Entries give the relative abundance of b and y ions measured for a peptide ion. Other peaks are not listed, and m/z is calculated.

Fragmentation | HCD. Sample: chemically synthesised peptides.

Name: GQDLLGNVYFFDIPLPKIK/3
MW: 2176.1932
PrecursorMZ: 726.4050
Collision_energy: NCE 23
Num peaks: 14
186.087 25 b2
301.114 25 b3
348.244 7 y6^2
414.198 14 b4
485.345 7 y4
527.282 14 b5
690.900 7 y11^2
695.481 18 y6
740.434 4 y12^2
797.456 11 y13^2
825.966 100 y14^2
882.508 64 y15^2
939.050 21 y16^2
996.564 61 y17^2

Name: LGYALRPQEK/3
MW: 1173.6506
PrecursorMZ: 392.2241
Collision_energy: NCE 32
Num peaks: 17
147.113 37 y1
171.113 21 b2
276.155 15 y2
329.188 2 y5^2
334.176 2 b3
385.730 16 y6^2
386.229 6 b7^2
404.214 3 y3
405.213 3 b4
421.248 53 y7^2
501.267 39 y4
502.780 39 y8^2
531.291 76 y9^2
657.368 30 y5
770.452 52 y6
771.451 23 b7
841.489 100 y7

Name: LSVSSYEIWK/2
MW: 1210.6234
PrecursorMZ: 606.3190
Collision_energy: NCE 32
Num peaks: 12
147.113 9 y1
201.123 52 b2
333.192 55 y2
387.224 3 b4
446.276 21 y3
575.319 12 y4
738.382 16 y5
766.362 6 b7
825.414 34 y6
912.446 100 y7
1011.515 41 y8
1098.547 36 y9

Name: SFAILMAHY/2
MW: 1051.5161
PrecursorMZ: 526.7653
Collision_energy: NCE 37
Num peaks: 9
182.081 51 y1
235.108 79 b2
306.145 48 b3
319.140 100 y2
390.177 30 y3
521.218 23 y4
634.302 29 y5
747.386 13 y6
818.423 23 y7